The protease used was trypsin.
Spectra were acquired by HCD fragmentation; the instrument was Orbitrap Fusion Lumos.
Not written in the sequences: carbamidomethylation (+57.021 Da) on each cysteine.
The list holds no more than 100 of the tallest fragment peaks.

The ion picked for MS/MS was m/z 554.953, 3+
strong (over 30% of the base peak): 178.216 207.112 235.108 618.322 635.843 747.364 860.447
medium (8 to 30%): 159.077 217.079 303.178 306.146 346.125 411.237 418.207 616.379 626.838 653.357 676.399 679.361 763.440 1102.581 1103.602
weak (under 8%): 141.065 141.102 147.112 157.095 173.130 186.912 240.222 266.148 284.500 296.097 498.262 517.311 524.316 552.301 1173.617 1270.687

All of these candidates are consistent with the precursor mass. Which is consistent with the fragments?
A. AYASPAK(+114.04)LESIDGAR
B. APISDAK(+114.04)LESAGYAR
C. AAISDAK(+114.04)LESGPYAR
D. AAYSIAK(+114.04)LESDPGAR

It's A: AYASPAK(+114.04)LESIDGAR. Matches among the b and y ions: 13 for A, 0 for B, 0 for C and 5 for D.

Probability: 99%
Marked peaks: 141.065 (int AS-18), 159.077 (int AS), 207.112 (a2), 235.108 (b2), 266.148 (y5^2), 303.178 (y3), 306.146 (b3), 411.237 (int PAK(+114.04)), 418.207 (y4), 524.316 (int PAK(+114.04)L), 618.322 (y6), 626.838 (y11-18^2), 635.843 (y11^2), 679.361 (y12^2), 747.364 (y7), 860.447 (y8), 1102.581 (y9), 1173.617 (y10), 1270.687 (y11)